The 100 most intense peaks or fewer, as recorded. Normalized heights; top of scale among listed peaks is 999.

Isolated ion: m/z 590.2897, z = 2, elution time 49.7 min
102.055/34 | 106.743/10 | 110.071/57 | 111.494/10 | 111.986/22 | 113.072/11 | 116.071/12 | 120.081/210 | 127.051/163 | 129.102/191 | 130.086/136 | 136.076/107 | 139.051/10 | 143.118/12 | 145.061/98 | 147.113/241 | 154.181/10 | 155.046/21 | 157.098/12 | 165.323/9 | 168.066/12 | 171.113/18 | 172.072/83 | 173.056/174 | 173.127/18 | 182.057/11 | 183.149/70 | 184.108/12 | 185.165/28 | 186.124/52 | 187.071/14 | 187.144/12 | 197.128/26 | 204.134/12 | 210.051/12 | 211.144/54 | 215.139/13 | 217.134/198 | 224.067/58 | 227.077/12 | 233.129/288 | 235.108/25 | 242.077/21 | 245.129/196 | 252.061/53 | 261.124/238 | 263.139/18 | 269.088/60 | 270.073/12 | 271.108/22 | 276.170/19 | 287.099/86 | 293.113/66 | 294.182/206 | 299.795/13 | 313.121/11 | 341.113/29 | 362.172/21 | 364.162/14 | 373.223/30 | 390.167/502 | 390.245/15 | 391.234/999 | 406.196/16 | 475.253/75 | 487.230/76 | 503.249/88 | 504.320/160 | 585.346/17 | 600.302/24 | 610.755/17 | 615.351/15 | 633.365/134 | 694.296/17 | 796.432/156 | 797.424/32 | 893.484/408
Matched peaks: 147.113 -> y1+, 294.182 -> y2+, 391.234 -> y3+, 504.320 -> y4+, 633.365 -> y5+, 796.432 -> y6+, 893.484 -> y7+, 173.056 -> b2+, 287.099 -> b3+, 129.102 -> y1-H2O+, 130.086 -> y1-NH3+, 276.170 -> y2-H2O+, 373.223 -> y3-H2O+, 615.351 -> y5-H2O+, 155.046 -> b2-H2O+, 269.088 -> b3-H2O+, 270.073 -> b3-NH3+, 145.061 -> a2+, 172.072 -> internal GN, 183.149 -> internal IP-CO, 211.144 -> internal IP, 217.134 -> internal PF-CO, 233.129 -> internal PY-CO, 245.129 -> internal PF, 261.124 -> internal PY, 293.113 -> internal YE, 390.167 -> internal PYE, 406.196 -> internal YEI, 503.249 -> internal PYEI, 600.302 -> internal PYEIP, 102.055 -> immonium E, 120.081 -> immonium F, 136.076 -> immonium Y
Proposed sequence: DGNPYEIPFK (confidence 99%)
Calculated monoisotopic mass: 1178.5608 Da
Error: +3.4 ppm
Precursor neutral mass: 1178.565 Da

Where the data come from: Sample conditions: organism: Treponema pedis; material: cell pellet. Digestion enzyme: trypsin. Instrument: Q Exactive.